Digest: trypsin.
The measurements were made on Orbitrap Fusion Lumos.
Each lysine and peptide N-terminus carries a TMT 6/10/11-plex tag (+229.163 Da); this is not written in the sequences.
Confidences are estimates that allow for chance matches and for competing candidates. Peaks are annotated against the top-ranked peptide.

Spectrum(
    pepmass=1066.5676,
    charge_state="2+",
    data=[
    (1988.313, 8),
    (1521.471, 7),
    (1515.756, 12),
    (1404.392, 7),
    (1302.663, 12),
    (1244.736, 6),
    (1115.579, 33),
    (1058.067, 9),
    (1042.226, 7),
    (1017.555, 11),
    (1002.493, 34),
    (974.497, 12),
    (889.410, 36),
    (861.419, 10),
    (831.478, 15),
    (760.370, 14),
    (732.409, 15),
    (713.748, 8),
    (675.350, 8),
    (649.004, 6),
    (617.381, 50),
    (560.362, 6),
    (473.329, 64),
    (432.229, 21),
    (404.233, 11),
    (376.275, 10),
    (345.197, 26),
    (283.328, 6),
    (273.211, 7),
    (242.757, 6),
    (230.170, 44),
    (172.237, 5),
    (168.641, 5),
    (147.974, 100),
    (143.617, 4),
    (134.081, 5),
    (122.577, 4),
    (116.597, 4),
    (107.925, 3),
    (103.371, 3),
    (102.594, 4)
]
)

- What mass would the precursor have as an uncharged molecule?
  Mass (neutral) 2131.121 Da, computed as (m/z − 1.00728) × 2.

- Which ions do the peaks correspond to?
  y1	376.28
y2	473.33
y3	560.36
y4	617.38
y5	732.41
y6	831.48
y7	1017.56
b1	345.20
b2	432.23
b6	760.37
b7	889.41
b8	1002.49
b9	1115.58
b12	1515.76
a2	404.23
a7	861.42
a8	974.50
tag ion	230.17

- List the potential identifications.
  - DSPSSGELLWVDGSPK | 99%

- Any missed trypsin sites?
  There are none.

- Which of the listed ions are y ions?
  y1, y2, y3, y4, y5, y6 and y7.

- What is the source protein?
  Tensin 3 (A0A8C0QJA2), residues 1225 to 1240 (other genes whose proteins hold it: 16).

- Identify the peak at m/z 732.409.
  The peak at m/z 732.409 is the ion y5, which here means the last 5 residues (DGSPK), charge 1+.